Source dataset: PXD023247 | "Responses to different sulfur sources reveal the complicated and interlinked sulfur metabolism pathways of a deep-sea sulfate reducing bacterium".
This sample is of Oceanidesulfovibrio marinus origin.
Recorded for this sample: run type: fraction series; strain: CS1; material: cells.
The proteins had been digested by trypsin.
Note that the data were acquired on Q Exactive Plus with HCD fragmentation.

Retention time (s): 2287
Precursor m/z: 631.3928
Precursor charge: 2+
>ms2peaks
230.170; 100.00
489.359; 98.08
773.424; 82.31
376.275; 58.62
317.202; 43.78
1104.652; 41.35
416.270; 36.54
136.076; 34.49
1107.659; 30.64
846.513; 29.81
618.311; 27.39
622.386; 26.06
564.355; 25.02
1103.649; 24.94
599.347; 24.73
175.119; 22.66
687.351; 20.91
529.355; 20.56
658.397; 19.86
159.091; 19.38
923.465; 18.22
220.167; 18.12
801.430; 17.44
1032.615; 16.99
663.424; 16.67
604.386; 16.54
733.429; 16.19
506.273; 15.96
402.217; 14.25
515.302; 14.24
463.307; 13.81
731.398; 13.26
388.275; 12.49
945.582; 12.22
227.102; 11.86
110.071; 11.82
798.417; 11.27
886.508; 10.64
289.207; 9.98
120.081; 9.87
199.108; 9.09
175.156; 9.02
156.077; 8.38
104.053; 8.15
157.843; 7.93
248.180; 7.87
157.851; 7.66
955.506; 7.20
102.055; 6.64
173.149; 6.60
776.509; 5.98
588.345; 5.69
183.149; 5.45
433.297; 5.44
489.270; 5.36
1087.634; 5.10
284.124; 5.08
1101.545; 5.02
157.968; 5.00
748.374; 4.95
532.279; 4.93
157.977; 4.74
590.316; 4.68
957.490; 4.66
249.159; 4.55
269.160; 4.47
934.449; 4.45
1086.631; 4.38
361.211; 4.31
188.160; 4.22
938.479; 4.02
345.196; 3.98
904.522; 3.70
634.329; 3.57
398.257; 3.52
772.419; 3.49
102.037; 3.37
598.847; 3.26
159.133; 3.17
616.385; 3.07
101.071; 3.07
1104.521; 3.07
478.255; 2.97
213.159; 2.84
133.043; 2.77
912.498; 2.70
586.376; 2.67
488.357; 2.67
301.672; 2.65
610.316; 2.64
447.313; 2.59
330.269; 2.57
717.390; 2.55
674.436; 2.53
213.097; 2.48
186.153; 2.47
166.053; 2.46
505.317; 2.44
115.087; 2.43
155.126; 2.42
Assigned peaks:
376.28: y1 +K(tmt)
489.36: y2 +L
604.39: y3 +D
733.43: y4 +E
846.51: y5 +L
945.58: y6 +V
317.20: b1 +(tmt)-S
416.27: b2 +V
529.36: b3 +L
658.40: b4 +E
773.42: b5 +D
886.51: b6 +L
586.38: y3-H2O
398.26: b2-H2O
289.21: a1
388.28: a2
622.39: p-H2O^2
102.06: immonium E
230.17: whole tag
Peptide: (tmt)-SVLEDLK(tmt)
ID confidence: medium
Lower-ranked matches: (tmt)-SVIEDLK(tmt) [very low]
Observed mass: 1260.771 Da